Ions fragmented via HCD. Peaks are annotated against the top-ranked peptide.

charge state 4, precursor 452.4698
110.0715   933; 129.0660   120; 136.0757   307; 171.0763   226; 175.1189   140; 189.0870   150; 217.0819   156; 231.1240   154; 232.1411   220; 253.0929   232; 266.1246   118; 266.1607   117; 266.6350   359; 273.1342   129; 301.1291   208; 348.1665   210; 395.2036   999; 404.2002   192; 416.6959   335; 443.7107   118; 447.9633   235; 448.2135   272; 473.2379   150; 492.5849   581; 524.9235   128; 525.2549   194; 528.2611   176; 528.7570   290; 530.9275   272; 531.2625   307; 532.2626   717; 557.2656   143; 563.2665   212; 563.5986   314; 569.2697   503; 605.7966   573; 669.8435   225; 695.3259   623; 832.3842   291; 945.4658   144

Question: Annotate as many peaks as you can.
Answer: y1 (175.1189); y2 (232.1411); y3 (395.2036); y4 (532.2626); y4^2 (266.6350); y5 (695.3259); y5^2 (348.1665); y6 (832.3842); y6^2 (416.6959); y7 (945.4658); y7^2 (473.2379); y9^2 (605.7966); y9^3 (404.2002); y10^2 (669.8435); y11^3 (492.5849); y12^3 (530.9275); y13^3 (569.2697); b2 (217.0819); y8-17^2 (528.7570); a2 (189.0870); parent-18^4 (447.9633); parent-17^4 (448.2135); internal-DH (253.0929); internal-HQ (266.1246); internal-HK (266.1607); internal-HY-28 (273.1342); internal-HY (301.1291); Imm-H (110.0715); Imm-Y (136.0757); y12^3 isotope (531.2625)

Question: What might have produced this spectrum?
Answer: TDDHKHQIHYHYGR
Estimated confidence: 0.90
Alternative assignments: none in contention

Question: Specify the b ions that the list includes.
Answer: b2.

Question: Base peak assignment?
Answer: The ion at m/z 395.2036 is y3, corresponding to the last 3 residues (YGR), charge 1+.